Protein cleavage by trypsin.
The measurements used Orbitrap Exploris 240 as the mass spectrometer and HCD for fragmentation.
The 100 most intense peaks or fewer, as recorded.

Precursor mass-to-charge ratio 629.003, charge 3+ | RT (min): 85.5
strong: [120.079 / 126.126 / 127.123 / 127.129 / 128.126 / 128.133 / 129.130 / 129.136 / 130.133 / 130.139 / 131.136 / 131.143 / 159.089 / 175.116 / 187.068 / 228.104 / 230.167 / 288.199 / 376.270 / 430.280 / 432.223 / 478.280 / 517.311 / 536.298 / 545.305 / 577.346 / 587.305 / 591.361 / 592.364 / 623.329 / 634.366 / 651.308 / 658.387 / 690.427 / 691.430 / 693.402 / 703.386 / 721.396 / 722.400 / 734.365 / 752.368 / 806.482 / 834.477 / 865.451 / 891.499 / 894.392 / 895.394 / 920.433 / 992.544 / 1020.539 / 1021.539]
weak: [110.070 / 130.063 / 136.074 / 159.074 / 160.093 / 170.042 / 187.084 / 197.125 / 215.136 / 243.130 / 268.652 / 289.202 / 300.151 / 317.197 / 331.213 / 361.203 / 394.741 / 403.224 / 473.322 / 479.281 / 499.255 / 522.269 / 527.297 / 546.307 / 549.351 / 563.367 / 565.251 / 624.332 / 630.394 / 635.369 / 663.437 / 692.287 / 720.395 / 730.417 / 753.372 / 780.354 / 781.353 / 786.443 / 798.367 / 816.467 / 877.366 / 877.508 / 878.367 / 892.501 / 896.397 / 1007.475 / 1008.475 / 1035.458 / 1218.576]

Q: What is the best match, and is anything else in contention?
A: [+229.1629]-SLFGSIGEIESC[+57.0215]K[+229.1629]
Chance of being right: 0.99

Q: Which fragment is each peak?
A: F immonium = 120.079, reporter ion = 126.126, reporter ion = 127.123, reporter ion = 127.129, reporter ion = 128.126, reporter ion = 128.133, reporter ion = 129.130, reporter ion = 129.136, reporter ion = 130.133, reporter ion = 130.139, reporter ion = 131.136, reporter ion = 131.143, int. GE-CO = 159.074, int. GE = 187.068, int. EI-CO = 215.136, cleaved tag = 230.167, int. EI = 243.130, y2(2+) = 268.652, int. IGE = 300.151, b1 = 317.197, y1 = 376.270, b2 = 430.280, y2 = 536.298, a3 = 549.351, b3 = 577.346, y3 = 623.329, y3 isotope = 624.332, b4 = 634.366, b4 isotope = 635.369, a5 = 693.402, b5-H2O = 703.386, b5 = 721.396, b5 isotope = 722.400, y4-H2O = 734.365, y4 = 752.368, y4 isotope = 753.372, a6 = 806.482, b6-H2O = 816.467, b6 = 834.477, y5 = 865.451, b7 = 891.499, b7 isotope = 892.501, a8 = 992.544, b8 = 1020.539, b8 isotope = 1021.539

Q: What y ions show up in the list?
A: y1, y2, y3, y4 and y5.

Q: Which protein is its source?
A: ELAV-like protein 4 (Elavl4, Q61701), residues 69 to 81; the same sequence is also encoded elsewhere (other genes: 1).

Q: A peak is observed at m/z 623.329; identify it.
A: You are looking at y3 at m/z 623.329, which corresponds to the last 3 residues (SCK), charge 1+.

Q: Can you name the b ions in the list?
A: b1, b2, b3, b4, b5, b6, b7 and b8.